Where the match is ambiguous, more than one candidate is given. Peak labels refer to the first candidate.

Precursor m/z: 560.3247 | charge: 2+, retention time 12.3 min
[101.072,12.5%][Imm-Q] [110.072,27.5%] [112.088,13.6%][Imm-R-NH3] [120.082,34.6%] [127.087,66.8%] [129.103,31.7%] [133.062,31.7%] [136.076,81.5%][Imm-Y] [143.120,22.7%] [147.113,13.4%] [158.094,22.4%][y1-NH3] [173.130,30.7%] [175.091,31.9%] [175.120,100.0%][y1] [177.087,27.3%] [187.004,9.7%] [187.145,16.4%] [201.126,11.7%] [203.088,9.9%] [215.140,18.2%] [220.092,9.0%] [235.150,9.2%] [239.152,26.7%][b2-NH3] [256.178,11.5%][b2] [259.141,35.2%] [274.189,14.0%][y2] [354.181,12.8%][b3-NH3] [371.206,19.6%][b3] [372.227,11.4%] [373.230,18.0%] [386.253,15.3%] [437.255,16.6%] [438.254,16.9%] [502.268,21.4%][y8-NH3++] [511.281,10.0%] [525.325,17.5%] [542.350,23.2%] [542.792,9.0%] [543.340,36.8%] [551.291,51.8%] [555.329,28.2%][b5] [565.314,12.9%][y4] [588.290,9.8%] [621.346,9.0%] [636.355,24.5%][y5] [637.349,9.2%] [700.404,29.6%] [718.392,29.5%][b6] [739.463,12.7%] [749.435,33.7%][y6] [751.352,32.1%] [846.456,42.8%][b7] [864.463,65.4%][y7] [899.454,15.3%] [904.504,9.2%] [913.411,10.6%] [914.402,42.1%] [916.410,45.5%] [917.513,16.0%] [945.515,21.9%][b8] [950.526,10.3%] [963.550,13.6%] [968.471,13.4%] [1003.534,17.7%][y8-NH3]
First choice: VRDIAYQVR - fairly high, 90%
Error: +13.6 ppm
Protein match: Multidrug transporter AcrB (C3Y92_16870, A0A4P6HP07)
Location: 680-688
Precursor neutral mass: 1118.635 Da

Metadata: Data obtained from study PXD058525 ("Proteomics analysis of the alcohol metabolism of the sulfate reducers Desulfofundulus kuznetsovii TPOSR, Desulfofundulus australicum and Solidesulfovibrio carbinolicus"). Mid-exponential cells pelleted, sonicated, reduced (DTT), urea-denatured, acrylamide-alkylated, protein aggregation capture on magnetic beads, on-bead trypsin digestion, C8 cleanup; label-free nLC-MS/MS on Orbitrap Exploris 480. Sample details: material: cells; genotype: wild type; treatment: electron donor: ethanol; dose: 20 mM; medium: sulfate basal medium with cobalt and vitamin B12; time: mid-exponential phase. The protease used was trypsin. Instrument and fragmentation method: Orbitrap Exploris 480, HCD.